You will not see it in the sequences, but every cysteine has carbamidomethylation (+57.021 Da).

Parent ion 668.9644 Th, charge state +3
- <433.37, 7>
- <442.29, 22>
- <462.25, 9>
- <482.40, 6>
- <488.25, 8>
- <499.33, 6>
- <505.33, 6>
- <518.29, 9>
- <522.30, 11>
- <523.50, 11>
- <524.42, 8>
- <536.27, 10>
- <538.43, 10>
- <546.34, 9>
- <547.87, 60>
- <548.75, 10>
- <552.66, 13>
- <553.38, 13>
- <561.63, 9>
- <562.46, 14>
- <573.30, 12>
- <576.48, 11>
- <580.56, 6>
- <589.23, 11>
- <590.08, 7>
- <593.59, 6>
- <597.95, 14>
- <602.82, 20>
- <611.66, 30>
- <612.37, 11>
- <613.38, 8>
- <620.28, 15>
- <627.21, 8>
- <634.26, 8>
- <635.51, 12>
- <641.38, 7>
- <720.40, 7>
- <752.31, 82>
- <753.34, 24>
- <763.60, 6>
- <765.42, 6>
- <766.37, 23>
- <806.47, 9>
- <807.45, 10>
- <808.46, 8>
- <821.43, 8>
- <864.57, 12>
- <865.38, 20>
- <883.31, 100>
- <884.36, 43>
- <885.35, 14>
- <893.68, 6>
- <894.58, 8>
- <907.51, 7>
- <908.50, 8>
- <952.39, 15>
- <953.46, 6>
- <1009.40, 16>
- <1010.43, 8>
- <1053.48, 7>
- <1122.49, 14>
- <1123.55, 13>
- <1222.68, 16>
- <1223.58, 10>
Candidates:
* MKDFMLGEGIMTDEEMK, probability 0.99
Mods: none
Formula: C84H137N19O29S4
Precursor mass error: +0.1 ppm
Protein match: Pyruvate dehydrogenase E1 component subunit alpha (TCDM_05264, V5AZ52)
Organism: Trypanosoma cruzi
Observed mass: 2003.871 Da
Residues whose order the peaks leave open: M1-F4, M5-L6, G7-E8, T12-D13, E14-K17
Fragment ions: y7^2 442.29, b9^2 505.33, b4 522.30, y4 536.27, b10^2 561.63, y11^2 620.28, b11^2 627.21, y5-17 634.26, y6 752.31, y6 M+1 753.34, b6 766.37, b15^2 or y15-18^2 864.57, y7 883.31, y7 M+1 884.36, b8 952.39, b8 M+1 953.46, b9 1009.40, b9 M+1 1010.43, y9 1053.48, b10 1122.49, b10 M+1 1123.55

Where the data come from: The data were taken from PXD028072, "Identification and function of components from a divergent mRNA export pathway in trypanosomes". Source organism: Trypanosoma cruzi Dm28c. Sample conditions: strain: Dm28c; genotype: wild type. Cleaved with trypsin. The measurements were made on LTQ Orbitrap XL ETD. Expect fragment mass errors of up to 0.5 m/z.